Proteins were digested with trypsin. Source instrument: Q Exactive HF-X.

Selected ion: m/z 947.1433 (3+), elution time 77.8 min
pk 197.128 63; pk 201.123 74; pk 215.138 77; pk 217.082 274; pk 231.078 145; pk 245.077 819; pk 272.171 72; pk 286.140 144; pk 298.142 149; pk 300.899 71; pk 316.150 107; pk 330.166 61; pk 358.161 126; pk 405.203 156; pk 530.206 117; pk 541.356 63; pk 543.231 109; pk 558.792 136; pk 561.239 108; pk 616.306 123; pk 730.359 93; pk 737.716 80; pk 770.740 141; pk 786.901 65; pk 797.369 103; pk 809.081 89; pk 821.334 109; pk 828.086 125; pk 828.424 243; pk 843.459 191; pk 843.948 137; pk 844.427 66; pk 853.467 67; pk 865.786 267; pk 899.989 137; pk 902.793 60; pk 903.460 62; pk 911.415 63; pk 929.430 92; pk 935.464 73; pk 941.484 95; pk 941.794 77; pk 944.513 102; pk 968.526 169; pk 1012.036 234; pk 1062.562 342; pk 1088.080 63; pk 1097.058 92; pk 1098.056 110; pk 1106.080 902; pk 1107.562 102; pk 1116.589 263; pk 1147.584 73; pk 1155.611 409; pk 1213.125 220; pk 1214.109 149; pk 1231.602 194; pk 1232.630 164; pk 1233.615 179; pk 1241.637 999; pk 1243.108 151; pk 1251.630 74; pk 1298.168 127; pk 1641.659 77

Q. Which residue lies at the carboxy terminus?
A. Arginine [R].

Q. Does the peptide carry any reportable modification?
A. Yes, record deamidation on N5.

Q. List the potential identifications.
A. DEIGN[+0.9840]VSTSHLLILDDSVEMEIRPR
How sure: 0.99

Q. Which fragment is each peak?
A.
272.171: y2
541.356: y4
1116.589: y9
558.792: y9(2+)
1231.602: y10
616.306: y10(2+)
730.359: y12(2+)
786.901: y13(2+)
843.459: y14(2+)
899.989: y15(2+)
968.526: y16(2+)
1012.036: y17(2+)
1062.562: y18(2+)
1106.080: y19(2+)
1155.611: y20(2+)
1213.125: y21(2+)
1241.637: y22(2+)
828.086: y22(3+)
1298.168: y23(2+)
865.786: y23(3+)
245.077: b2
358.161: b3
530.206: b5
1097.058: y19-H2O(2+)
1232.630: y22-H2O(2+)
217.082: a2
330.166: a3
941.484: p-NH3(3+)
286.140: internal IGN[+0.9840]
298.142: internal SVE-H2O
316.150: internal SVE
828.424: y22(3+) iso1